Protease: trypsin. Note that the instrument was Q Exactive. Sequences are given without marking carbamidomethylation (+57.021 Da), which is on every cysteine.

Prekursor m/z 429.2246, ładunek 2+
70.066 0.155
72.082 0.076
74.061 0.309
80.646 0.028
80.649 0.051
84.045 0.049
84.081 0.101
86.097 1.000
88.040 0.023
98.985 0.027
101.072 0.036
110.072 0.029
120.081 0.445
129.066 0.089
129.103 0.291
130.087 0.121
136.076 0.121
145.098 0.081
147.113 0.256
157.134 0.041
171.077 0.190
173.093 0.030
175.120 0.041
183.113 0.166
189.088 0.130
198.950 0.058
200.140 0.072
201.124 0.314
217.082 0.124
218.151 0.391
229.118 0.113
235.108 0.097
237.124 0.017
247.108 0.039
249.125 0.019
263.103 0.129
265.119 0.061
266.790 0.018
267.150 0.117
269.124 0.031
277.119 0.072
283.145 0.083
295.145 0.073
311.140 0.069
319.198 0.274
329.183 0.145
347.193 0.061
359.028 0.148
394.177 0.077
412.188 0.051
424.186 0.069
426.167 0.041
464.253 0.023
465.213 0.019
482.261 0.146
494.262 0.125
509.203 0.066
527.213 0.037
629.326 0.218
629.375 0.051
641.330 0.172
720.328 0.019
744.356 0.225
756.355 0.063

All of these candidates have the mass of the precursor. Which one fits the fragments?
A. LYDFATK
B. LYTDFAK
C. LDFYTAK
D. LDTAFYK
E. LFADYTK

C fits best. Counting the matched b and y ions gives 3 for A, 3 for B, 7 for C, 4 for D and 2 for E.

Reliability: 0.99
Ions assigned:
74.061  imm(T)
84.081  imm(K-NH3)
86.097  imm(L/I)
88.040  imm(D)
120.081  imm(F)
129.103  y1-H2O
130.087  y1-NH3
136.076  imm(Y)
145.098  TA-CO internal
147.113  y1
173.093  TA internal
200.140  y2-H2O
201.124  a2
218.151  y2
229.118  b2
235.108  DF-CO internal
237.124  YT-CO internal
247.108  YT-H2O internal
263.103  DF internal
265.119  YT internal
283.145  FY-CO internal
311.140  FY internal
319.198  y3
394.177  FYT-H2O internal
412.188  FYT internal
426.167  DFY internal
464.253  y4-H2O
482.261  y4
527.213  DFYT internal
629.326  y5
744.356  y6
Looks chimeric with: TDFFEAK, 2+, precursor 429.21. Ions: b2 217.082, y3 347.193, y4 494.262, y5 641.330, y6 756.355